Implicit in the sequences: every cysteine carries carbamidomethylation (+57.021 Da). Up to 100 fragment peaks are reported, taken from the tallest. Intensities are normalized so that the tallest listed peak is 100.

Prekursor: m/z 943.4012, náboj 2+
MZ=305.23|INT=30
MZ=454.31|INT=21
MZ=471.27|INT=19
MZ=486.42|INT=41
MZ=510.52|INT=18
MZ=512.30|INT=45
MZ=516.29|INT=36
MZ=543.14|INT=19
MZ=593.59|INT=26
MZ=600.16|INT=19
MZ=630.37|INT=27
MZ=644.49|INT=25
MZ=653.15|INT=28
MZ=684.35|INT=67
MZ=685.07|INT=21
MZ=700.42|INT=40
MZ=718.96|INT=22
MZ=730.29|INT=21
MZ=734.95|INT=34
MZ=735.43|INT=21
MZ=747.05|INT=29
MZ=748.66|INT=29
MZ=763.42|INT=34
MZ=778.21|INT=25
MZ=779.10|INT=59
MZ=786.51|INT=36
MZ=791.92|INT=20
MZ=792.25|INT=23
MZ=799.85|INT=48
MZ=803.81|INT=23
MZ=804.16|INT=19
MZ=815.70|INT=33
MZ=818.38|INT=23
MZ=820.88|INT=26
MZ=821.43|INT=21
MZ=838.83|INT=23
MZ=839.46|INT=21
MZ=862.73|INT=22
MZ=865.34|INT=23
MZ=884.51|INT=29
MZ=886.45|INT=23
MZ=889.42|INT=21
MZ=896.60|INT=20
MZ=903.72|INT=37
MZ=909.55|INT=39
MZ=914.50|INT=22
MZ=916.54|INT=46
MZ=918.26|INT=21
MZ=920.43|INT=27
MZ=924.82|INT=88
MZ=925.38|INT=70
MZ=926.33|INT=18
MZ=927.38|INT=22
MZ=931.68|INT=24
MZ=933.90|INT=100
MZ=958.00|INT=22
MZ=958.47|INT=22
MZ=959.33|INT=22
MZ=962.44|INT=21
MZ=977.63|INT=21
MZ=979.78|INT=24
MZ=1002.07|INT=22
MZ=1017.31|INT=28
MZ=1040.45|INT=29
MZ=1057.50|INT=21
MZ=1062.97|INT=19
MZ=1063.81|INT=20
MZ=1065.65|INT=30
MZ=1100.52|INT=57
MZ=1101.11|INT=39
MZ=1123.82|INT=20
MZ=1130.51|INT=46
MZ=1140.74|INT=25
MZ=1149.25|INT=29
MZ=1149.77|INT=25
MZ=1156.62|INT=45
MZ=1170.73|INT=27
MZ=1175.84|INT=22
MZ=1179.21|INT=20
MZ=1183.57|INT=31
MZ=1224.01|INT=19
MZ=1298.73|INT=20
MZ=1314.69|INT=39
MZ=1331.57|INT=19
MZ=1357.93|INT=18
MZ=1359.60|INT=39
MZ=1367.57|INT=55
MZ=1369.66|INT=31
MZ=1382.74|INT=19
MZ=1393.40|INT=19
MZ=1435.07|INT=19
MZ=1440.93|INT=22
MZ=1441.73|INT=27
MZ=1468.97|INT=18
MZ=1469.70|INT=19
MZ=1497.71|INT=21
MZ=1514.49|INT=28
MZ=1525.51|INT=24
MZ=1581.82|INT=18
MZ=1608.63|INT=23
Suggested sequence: (+27.99)-FEVDPTENYHNYAMK 35%
Precursor neutral mass: 1884.788 Da
Interpreted peaks:
mz,ion
305.23,b2
512.30,y4
684.35,y11 2+
763.42,y6
1040.45,y8
1367.57,y11
1581.82,y13
1608.63,b13

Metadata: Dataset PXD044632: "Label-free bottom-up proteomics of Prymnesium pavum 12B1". The specimen is from Prymnesium parvum. Conditions of this sample: strain: 12B1; material: lyophilized cell pellet; extract: tryptic peptides (urea/SDS lysate). Protease: trypsin. Recorded with CID fragmentation (instrument: Orbitrap Fusion). Low-resolution MS/MS; allow 0.5 m/z on fragment masses.